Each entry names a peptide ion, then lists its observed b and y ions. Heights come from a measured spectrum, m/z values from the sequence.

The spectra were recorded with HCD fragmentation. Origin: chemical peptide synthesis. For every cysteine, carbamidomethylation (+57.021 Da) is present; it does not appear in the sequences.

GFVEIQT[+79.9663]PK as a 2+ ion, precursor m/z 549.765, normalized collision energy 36
147.113 45 y1+
205.097 90 b2+
244.166 100 y2+
304.166 18 b3+
425.180 20 y3+
666.322 91 y5+
795.365 69 y6+
894.433 46 y7+

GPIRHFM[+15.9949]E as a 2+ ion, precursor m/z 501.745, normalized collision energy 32
148.060 12 y1+
155.081 32 b2+
268.166 6 b3+
281.166 18 b5++
295.096 42 y2+
354.701 88 b6++
424.267 50 b4+
428.218 56 b7++
442.164 12 y3+
473.234 20 y7++
561.326 100 b5+
579.223 9 y4+
708.394 52 b6+
735.324 24 y5+
848.408 17 y6+

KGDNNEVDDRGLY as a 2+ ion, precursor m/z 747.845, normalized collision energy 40
182.081 26 y1+
186.124 10 b2+
295.165 4 y2+
301.151 32 b3+
415.194 10 b4+
508.288 60 y4+
529.237 4 b5+
572.255 4 b10++
623.315 100 y5+
658.279 5 b6+
738.342 38 y6+
837.410 38 y7+
872.374 7 b8+
966.453 22 y8+
987.401 5 b9+
1080.496 19 y9+
1194.539 15 y10+
1366.587 15 y12+

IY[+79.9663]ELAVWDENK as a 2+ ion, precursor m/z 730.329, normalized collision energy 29
147.113 15 y1+
261.156 9 y2+
357.121 93 b2+
390.198 10 y3+
486.164 100 b3+
505.225 35 y4+
670.285 16 b5+
691.305 81 y5+
769.353 12 b6+
790.373 44 y6+
861.410 90 y7+
974.494 47 y8+
1103.537 70 y9+
1346.566 49 y10+

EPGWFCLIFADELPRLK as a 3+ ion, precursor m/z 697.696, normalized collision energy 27
147.113 2 y1+
260.197 1 y2+
313.721 1 y5++
416.298 1 y3+
435.756 2 y7++
471.274 4 y8++
513.351 21 y4+
544.809 11 y9++
601.351 9 y10++
626.435 7 y5+
657.893 10 y11++
737.908 48 y12++
755.477 9 y6+
777.302 2 b6+
811.442 100 y13++
870.504 12 y7+
890.387 5 b7+
904.482 2 y14++
932.993 16 y15++
941.541 14 y8+
1003.471 5 b8+
1088.610 22 y9+
1201.694 7 y10+
1314.778 3 y11+

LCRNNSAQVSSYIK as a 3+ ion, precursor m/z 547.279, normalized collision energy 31
147.113 31 y1+
260.197 19 y2+
299.166 3 y5++
329.658 13 b5++
373.174 35 b6++
408.693 9 b7++
423.260 15 y3+
430.223 3 b3+
472.722 9 b8++
510.292 21 y4+
544.266 10 b4+
597.324 94 y5+
658.309 31 b5+
683.857 15 y12++
696.393 100 y6+
745.341 26 b6+
747.362 4 b13++
763.873 31 y13++
816.378 54 b7+
824.451 79 y7+
895.488 29 y8+
944.437 28 b8+

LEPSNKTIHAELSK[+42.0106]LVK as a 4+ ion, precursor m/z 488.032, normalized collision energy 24
147.113 2 y1+
243.134 13 b2+
569.665 100 y15+++
612.679 4 y16+++
616.403 2 y5+
640.882 2 y11++
729.487 2 y6+
761.951 2 y13++
805.467 2 y14++
858.529 1 y7+
929.567 2 y8+